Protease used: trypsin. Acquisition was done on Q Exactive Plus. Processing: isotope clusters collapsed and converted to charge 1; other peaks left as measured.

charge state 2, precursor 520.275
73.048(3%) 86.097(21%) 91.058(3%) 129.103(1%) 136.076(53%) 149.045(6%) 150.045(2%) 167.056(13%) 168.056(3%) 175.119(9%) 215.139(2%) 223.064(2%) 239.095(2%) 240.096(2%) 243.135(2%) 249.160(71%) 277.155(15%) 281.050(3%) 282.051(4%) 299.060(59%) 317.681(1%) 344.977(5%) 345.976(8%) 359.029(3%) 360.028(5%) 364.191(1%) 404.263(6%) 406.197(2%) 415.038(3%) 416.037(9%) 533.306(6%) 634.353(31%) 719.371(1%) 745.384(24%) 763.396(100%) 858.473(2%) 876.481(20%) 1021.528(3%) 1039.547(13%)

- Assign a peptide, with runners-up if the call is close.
  1. YIETETKR [0.99]

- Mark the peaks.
  763.396 → y6
249.160 → a2
136.076 → imm. Y
634.353 → y5
745.384 → y6-H2O
86.097 → imm. L/I
876.481 → y7
277.155 → b2
1039.547 → precursor
175.119 → y1
404.263 → y3
533.306 → y4
406.197 → b3
215.139 → internal IE-CO
243.135 → internal IE
858.473 → y7-H2O
317.681 → y5++

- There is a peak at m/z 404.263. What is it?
  mz=404.263; ion=y3; description=the last 3 residues (TKR), charge 1+